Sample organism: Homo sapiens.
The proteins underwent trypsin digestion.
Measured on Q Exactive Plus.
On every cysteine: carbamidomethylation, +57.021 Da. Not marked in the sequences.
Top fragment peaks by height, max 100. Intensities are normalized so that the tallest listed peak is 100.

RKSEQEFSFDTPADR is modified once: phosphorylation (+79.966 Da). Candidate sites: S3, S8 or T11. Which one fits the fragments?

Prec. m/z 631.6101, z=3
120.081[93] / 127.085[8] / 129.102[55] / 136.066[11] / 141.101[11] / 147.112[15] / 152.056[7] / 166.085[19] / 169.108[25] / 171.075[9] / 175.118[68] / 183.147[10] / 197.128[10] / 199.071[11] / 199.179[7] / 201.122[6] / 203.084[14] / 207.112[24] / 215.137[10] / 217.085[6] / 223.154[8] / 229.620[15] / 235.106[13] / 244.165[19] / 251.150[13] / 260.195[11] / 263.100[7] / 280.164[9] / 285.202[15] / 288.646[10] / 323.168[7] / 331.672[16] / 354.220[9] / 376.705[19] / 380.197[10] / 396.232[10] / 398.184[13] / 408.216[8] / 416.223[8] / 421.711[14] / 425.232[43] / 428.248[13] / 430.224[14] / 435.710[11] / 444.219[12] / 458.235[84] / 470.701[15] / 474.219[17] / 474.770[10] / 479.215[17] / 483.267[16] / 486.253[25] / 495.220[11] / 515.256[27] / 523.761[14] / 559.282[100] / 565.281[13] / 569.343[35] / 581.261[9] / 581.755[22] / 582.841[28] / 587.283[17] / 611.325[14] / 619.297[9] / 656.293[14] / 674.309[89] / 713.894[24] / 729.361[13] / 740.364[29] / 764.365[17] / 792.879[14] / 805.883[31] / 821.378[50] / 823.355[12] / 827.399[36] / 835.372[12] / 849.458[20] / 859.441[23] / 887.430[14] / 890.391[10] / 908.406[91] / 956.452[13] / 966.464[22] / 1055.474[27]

Localized to S3: RKS(ph)EQEFSFDTPADR. It is S3, and not S8, that fits y8 at 908.406 and y9 at 1055.474. The evidence from y5 at 559.282, y6 at 674.309 and y8 at 908.406 fits S3 and not T11.

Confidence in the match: 99%
Fragment ions: 120.081: F immonium; 175.118: y1; 207.112: int(FS-CO); 229.620: y4++; 235.106: int(FS); 263.100: int(FD); 285.202: b2; 354.220: b3-H3PO4; 444.219: b7-H3PO4++; 458.235: y4; 483.267: b4-H3PO4; 559.282: y5; 611.325: b5-H3PO4; 656.293: y6-H2O; 674.309: y6; 740.364: b6-H3PO4; 821.378: y7; 887.430: b7-H3PO4; 890.391: y8-H2O; 908.406: y8; 1055.474: y9